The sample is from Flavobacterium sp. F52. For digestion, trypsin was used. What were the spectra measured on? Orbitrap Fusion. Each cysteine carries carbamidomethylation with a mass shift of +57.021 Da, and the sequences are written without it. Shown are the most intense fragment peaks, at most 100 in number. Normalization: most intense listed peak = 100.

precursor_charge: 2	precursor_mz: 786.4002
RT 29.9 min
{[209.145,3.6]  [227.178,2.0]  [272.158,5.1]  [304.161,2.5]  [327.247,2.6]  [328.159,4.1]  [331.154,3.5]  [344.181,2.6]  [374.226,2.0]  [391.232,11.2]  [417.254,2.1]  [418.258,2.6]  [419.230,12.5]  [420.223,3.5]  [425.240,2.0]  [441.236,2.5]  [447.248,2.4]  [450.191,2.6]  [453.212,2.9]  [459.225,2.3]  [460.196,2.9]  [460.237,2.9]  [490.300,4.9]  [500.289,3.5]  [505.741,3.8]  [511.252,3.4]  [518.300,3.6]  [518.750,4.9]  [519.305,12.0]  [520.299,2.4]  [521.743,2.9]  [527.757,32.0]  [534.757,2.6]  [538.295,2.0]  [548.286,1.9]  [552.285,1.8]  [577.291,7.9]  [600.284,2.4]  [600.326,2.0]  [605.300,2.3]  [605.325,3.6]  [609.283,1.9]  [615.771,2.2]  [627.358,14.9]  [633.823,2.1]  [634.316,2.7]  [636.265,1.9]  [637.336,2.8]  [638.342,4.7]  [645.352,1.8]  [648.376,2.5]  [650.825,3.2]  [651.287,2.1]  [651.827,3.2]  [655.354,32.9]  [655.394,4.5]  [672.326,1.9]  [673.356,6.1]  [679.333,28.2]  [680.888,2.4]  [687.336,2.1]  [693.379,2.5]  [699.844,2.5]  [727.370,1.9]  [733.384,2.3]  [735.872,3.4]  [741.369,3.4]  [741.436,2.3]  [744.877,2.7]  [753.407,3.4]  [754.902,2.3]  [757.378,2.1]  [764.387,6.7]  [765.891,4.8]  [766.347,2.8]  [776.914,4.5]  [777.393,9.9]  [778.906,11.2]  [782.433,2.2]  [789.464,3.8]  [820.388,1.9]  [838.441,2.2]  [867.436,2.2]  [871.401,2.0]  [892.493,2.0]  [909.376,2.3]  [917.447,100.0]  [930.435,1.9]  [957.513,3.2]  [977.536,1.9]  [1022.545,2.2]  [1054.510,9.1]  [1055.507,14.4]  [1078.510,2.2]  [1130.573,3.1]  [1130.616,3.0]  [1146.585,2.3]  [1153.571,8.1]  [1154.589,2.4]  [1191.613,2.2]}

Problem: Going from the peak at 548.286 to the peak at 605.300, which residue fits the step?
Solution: Peak-to-peak difference 57.014; matches glycine (G), residue mass 57.021.

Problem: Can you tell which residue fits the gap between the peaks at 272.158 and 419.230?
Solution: Difference 147.072, in line with phenylalanine (F) (residue mass 147.068).

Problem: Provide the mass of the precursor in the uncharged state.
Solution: From (m/z − 1.00728) × 2 we get 1570.786 Da.

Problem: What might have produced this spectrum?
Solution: TLGFVHPNTGELMR (prob. 0.99)

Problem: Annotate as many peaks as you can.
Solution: 548.286 is y4 | 605.300 is y5 | 820.388 is y7 | 917.447 is y8 | 459.225 is y8(2+) | 1054.510 is y9 | 527.757 is y9(2+) | 650.825 is y11(2+) | 679.333 is y12(2+) | 735.872 is y13(2+) | 272.158 is b3 | 419.230 is b4 | 518.300 is b5 | 655.354 is b6 | 1153.571 is b11 | 577.291 is b11(2+) | 633.823 is b12(2+) | 518.750 is y9-18(2+) | 727.370 is y13-17(2+) | 500.289 is b5-18 | 637.336 is b6-18 | 391.232 is a4 | 490.300 is a5 | 627.358 is a6 | 777.393 is p-18(2+)

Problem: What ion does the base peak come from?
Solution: The signal at m/z 917.447 corresponds to y8, namely the last 8 residues (PNTGELMR), charge 1+.